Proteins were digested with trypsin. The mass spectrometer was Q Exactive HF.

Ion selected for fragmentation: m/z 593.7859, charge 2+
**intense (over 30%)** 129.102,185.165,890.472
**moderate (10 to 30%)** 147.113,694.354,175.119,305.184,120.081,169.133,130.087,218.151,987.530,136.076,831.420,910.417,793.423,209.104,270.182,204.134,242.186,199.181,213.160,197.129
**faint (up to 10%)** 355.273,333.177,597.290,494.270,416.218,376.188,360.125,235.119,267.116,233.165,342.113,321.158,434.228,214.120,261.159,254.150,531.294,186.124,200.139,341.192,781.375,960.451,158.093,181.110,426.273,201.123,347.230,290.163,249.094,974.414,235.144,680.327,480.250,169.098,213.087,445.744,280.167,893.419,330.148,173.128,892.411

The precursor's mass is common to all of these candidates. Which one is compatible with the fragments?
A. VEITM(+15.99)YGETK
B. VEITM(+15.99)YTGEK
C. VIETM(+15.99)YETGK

Best fit: C
Matched b and y fragment ions: 3 for A, 4 for B and 7 for C.

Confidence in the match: 99%
Ions assigned:
ion	m/z
y1-18	129.102
a2	185.165
y1	147.113
y3	305.184
y1-17	130.087
imm Y	136.076
y8-64	910.417
y2	204.134
b2	213.160
y5	597.290
y4-18	416.218
y4	434.228
y2-18	186.124
y7-64	781.375
y8	974.414
y6-64	680.327